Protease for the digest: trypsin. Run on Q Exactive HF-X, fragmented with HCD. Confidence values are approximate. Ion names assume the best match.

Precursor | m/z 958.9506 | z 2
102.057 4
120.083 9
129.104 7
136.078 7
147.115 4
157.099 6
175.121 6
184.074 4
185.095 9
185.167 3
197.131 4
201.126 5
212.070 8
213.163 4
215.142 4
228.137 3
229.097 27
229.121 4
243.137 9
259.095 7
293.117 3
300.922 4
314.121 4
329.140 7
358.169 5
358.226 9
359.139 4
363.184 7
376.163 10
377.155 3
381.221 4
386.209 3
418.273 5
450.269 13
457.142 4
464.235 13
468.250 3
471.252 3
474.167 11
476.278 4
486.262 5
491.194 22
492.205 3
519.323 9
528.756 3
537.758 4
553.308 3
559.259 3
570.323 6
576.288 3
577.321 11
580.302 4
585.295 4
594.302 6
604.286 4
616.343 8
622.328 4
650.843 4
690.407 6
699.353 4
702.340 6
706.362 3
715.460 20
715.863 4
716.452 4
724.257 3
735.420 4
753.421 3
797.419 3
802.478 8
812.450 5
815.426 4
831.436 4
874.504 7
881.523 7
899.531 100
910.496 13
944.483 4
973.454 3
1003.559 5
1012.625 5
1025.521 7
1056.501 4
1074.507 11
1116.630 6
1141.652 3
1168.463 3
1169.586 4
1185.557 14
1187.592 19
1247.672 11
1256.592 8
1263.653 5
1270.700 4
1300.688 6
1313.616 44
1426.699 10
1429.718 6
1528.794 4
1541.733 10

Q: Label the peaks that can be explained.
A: 175.12 y1 +R, 363.18 y3 +GM, 464.24 y4 +T, 577.32 y5 +I, 690.41 y6 +I, 910.50 y8 +GY, 1025.52 y9 +D, 1185.56 y10 +C[Carbamidomethyl], 1256.59 y11 +A, 1313.62 y12 +G, 1426.70 y13 +I, 1541.73 y14 +D, 229.10 b2 +NN, 376.16 b3 +F, 491.19 b4 +D, 604.29 b5 +I, 212.07 b2-NH3, 359.14 b3-NH3, 474.17 b4-NH3, 576.29 a5, 120.08 Imm-F, 136.08 Imm-Y

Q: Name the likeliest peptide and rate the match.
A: NNFDIGAC[Carbamidomethyl]DGYIITGMR
Probability correct: 0.99
Likely also present: VLTAANVMIEPTTVSLEK [z=2] - 147.12 y1, 213.16 b2, 476.28 y4, 874.50 y8, 1116.63 y10, 1247.67 y11